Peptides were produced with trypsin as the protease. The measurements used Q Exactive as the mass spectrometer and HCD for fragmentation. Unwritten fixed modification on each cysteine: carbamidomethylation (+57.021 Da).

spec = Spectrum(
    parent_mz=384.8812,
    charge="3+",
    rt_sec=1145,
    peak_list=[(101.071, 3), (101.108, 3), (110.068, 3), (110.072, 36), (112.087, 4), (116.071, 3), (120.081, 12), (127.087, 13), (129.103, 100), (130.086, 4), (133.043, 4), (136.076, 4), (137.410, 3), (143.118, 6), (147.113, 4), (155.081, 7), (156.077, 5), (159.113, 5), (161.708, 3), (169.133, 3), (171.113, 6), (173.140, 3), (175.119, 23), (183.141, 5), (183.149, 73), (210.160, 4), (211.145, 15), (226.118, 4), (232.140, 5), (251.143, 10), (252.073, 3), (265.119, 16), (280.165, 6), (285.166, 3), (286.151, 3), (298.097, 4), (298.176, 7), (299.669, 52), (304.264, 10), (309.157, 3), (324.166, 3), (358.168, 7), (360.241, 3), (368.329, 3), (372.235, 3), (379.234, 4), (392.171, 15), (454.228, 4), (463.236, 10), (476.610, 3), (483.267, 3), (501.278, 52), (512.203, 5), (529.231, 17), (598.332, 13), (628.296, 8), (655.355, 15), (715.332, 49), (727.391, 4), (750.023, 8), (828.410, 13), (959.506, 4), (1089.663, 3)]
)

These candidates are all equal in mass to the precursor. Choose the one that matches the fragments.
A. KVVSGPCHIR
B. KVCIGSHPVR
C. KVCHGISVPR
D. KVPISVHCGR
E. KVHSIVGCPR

The answer is D. Matches among the b and y ions: 2 for A, 4 for B, 2 for C, 10 for D and 2 for E.

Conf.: 0.99
Annotation: 175.119 y1, 232.140 y2, 392.171 y3, 529.231 y4, 265.119 y4 2+, 628.296 y5, 715.332 y6, 358.168 y6 2+, 828.410 y7, 463.236 y8 2+, 512.203 y4-NH3, 454.228 y8-H2O 2+, 210.160 b2-H2O, 211.145 b2-NH3, 372.235 b7-H2O 2+, 101.108 a1, 280.165 PIS-H2O internal, 298.176 PIS internal, 324.166 SVH internal, 110.072 immonium H, 112.087 immonium R-NH3, 133.043 immonium C(cam)